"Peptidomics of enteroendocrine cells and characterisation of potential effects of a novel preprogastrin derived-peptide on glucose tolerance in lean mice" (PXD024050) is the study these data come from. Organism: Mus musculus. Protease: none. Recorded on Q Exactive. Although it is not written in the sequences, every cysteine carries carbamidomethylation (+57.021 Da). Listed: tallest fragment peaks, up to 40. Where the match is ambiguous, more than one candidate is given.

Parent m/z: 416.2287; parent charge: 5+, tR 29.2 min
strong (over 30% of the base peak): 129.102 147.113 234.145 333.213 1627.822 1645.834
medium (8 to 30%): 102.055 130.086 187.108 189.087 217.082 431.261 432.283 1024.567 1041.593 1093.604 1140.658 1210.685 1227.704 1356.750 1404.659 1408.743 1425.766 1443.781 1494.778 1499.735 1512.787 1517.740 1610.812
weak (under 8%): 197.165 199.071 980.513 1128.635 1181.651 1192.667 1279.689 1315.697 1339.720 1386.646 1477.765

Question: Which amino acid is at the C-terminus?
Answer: The residue is lysine (K).

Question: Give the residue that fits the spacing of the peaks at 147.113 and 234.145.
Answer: The two peaks differ by 87.032; this matches serine (S), residue mass 87.032.

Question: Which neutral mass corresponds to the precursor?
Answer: 2076.107 Da, i.e. (m/z − 1.00728) × 5.

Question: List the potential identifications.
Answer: KIETRDGKLVSESSDVVSK (99%)

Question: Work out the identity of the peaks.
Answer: 102.055 is immonium E | 129.102 is y1-H2O | 130.086 is y1-NH3 | 147.113 is y1 | 187.108 is int VS | 189.087 is int SE-CO | 199.071 is int SE-H2O | 217.082 is int SE | 234.145 is y2 | 333.213 is y3 | 432.283 is y4 | 1024.567 is b9-NH3 | 1041.593 is b9 | 1140.658 is b10 | 1210.685 is b11-NH3 | 1227.704 is b11 | 1339.720 is b12-NH3 | 1356.750 is b12 | 1425.766 is b13-H2O | 1443.781 is b13 | 1512.787 is b14-H2O | 1627.822 is b15-H2O | 1645.834 is b15

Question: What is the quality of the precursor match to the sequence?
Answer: Expected m/z 416.2285; deviation +0.4 ppm.

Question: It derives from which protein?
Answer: Keratin, type II cytoskeletal 8 (Krt8, P11679), residues 472 to 490.

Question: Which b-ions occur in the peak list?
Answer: b9, b10, b11, b12, b13 and b15.